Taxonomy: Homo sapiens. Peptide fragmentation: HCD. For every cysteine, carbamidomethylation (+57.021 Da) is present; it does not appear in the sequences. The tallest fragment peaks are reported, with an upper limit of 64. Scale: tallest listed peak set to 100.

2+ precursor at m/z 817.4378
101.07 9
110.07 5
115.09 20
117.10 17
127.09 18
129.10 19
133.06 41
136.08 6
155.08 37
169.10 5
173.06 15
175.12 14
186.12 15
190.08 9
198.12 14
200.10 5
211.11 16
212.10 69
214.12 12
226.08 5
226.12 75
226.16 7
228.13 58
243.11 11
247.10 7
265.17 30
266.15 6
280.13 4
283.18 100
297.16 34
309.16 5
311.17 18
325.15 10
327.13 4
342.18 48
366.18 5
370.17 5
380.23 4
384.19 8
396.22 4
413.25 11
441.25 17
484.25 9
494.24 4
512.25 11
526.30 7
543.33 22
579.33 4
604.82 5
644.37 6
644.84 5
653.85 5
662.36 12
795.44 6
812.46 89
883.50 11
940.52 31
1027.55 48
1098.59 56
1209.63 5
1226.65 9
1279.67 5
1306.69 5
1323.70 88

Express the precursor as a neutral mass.
1632.861 Da, the result of (m/z minus 1.00728) times 2.

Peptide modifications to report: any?
None.

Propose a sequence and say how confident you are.
GPGVPQASGAPATPSALR (0.99)

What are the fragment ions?
101.07 → imm(Q)
127.09 → a2
155.08 → b2
169.10 → int AP
175.12 → y1
198.12 → int PQ-CO
200.10 → int QA
212.10 → b3
226.12 → int PQ
283.18 → a4
297.16 → int PQA
311.17 → b4
384.19 → int PQAS
396.22 → int VPQA
512.25 → int PQASGA
526.30 → y5-NH3
543.33 → y5
604.82 → y13-H2O++
644.37 → y6
653.85 → y14-NH3++
662.36 → y14++
795.44 → y8-NH3
812.46 → y8
883.50 → y9
940.52 → y10
1027.55 → y11
1098.59 → y12
1209.63 → y13-NH3
1226.65 → y13
1323.70 → y14

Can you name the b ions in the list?
b2, b3 and b4.

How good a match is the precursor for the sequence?
Theoretical m/z = 817.4365, thus error = +1.6 ppm.

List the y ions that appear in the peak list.
y1, y5, y6, y8, y9, y10, y11, y12, y13 and y14.